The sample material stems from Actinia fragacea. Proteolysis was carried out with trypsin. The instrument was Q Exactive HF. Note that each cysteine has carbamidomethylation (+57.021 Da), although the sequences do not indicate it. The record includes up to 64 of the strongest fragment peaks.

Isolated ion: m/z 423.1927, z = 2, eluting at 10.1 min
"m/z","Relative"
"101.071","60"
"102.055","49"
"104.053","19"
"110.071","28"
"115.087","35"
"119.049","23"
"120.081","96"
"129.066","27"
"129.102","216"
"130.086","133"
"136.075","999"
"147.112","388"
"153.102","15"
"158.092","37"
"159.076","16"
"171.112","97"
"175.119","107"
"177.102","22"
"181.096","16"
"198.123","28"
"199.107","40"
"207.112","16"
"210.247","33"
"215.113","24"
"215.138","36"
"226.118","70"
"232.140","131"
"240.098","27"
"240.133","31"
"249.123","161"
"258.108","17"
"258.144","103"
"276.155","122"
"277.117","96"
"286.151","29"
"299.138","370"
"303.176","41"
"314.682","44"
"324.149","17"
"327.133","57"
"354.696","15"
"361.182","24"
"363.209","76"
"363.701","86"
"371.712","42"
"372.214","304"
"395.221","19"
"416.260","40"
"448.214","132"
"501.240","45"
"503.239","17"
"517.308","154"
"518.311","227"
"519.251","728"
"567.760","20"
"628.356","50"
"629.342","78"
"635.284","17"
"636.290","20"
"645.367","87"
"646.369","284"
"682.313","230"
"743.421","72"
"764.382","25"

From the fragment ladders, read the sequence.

Converting the precursor at m/z 423.1927 (2+) to neutral mass gives 844.371 Da.

Start at 19.018 (water plus a proton) and follow the y series from the C-terminus:
y1 175.119: +156.101 = R
y2 232.140: +57.021 = G
y3 361.182: +129.042 = E
y4 448.214: +87.032 = S
y5 519.251: +71.037 = A
y6 682.313: +163.062 = Y
Step from the final y ion to the whole peptide (MH+): 163.07 = Y

The match is the peptide YYASEGR. Its calculated mass is 844.372 Da.

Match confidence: 99%
Marked peaks: 175.12 y1 | 232.14 y2 | 361.18 y3 | 448.21 y4 | 519.25 y5 | 682.31 y6 | 327.13 b2 | 158.09 y1-NH3 | 215.11 y2-NH3 | 501.24 y5-H2O | 299.14 a2 | 159.08 internal AS | 102.06 imm E | 136.08 imm Y